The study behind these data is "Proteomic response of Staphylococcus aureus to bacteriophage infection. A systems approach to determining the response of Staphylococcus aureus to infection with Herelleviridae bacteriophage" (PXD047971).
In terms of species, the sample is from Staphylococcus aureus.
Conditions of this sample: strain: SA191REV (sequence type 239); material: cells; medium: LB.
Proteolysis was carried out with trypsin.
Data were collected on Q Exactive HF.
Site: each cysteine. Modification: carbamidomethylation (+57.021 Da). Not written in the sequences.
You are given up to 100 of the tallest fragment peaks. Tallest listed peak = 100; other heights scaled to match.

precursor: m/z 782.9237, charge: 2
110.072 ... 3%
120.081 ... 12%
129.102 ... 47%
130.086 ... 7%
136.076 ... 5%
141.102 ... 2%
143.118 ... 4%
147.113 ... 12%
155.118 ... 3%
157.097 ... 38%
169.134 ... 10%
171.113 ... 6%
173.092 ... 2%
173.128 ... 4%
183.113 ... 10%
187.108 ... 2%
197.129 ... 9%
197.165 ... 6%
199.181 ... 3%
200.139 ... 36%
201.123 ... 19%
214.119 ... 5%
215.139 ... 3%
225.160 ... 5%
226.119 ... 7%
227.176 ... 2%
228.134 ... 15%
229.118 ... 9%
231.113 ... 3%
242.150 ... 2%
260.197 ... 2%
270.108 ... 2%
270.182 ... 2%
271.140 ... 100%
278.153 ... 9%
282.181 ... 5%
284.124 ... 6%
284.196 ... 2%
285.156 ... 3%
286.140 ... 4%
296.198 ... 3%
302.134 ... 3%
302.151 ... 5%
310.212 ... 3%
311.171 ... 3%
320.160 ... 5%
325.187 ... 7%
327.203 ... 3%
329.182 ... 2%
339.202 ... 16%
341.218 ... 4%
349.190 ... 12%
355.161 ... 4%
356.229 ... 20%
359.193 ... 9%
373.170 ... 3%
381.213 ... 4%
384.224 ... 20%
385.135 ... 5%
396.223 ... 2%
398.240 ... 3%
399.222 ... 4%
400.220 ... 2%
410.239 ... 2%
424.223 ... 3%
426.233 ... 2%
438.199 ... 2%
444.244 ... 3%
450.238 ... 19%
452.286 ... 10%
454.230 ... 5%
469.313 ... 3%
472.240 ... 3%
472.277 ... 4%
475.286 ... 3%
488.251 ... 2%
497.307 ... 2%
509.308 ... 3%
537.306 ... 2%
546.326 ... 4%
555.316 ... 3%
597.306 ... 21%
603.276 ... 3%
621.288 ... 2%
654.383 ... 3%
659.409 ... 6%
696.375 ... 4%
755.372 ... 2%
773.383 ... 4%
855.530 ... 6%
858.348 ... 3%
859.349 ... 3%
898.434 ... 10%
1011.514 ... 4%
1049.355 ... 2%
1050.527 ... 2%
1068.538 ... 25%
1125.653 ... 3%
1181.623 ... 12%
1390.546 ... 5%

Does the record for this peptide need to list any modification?
The answer is no.

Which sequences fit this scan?
GVNILGIDSVFTAMK
Posterior probability: 99%

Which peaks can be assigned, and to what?
imm F 120.081 | a2 129.102 | y1-NH3 130.086 | LG-CO internal 143.118 | y1 147.113 | b2 157.097 | LG internal 171.113 | TA internal 173.092 | SV internal 187.108 | IL-CO internal 199.181 | NI-CO internal 200.139 | ID-CO internal 201.123 | VN internal 214.119 | IL internal 227.176 | NI internal 228.134 | ID internal 229.118 | b3 271.140 | y2 278.153 | DSV-H2O internal 284.124 | ILG internal 284.196 | GID internal 286.140 | DSV internal 302.134 | FTA-H2O internal 302.151 | FTA internal 320.160 | VNI internal 327.203 | NIL internal 341.218 | y3 349.190 | a4 356.229 | GIDS internal 373.170 | b4 384.224 | NILG internal 398.240 | LGID internal 399.222 | y4 450.238 | a5 469.313 | b5 497.307 | b6-NH3 537.306 | y5 597.306 | y6 696.375 | y8 898.434 | y9 1011.514 | y10-H2O 1050.527 | y10 1068.538 | y11 1181.623

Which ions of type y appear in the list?
y1, y2, y3, y4, y5, y6, y8, y9, y10 and y11.

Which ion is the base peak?
The peak at m/z 271.140 belongs to b3, i.e. the first 3 residues (GVN), charge 1+.